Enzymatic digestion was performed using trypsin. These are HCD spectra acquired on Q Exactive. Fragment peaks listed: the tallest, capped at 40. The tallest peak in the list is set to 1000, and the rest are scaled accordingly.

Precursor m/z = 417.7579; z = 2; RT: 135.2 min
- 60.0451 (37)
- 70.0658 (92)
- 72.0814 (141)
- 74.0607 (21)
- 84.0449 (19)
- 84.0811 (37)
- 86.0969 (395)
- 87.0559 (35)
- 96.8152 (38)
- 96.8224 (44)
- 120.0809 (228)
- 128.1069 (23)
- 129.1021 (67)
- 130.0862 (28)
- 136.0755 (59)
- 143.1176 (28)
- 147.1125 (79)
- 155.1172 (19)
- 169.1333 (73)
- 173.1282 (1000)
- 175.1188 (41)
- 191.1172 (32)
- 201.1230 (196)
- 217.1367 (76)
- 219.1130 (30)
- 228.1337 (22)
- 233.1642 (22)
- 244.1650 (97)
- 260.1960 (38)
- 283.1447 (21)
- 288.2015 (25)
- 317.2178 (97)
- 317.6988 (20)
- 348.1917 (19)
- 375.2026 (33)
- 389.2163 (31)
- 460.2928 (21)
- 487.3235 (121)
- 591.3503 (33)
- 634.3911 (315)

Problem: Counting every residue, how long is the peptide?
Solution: It contains 8 residues.

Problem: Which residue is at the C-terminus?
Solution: Residue: lysine (K).

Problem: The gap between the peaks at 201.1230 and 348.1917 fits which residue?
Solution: The distance between the peaks is 147.0687, which fits the residue mass of phenylalanine (F), 147.0684.

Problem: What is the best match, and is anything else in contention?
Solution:
1. SLFAVGLK (95%)

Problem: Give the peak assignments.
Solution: y1 147.1125 | y2 260.1960 | y3 317.2178 | y5 487.3235 | y5^2 244.1650 | y6 634.3911 | y6^2 317.6988 | b2 201.1230 | b3 348.1917 | y1-18 129.1021 | y1-17 130.0862 | a1 60.0451 | a2 173.1282 | int FA-28 191.1172 | int FA 219.1130 | int AVG 228.1337 | int FAVG 375.2026 | imm V 72.0814 | imm K-17 84.0811 | imm L/I 86.0969 | imm F 120.0809

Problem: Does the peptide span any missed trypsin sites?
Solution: It has none.

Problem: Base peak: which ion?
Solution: You are looking at a2 at m/z 173.1282, which corresponds to the first 2 residues (SL), charge 1+, minus CO.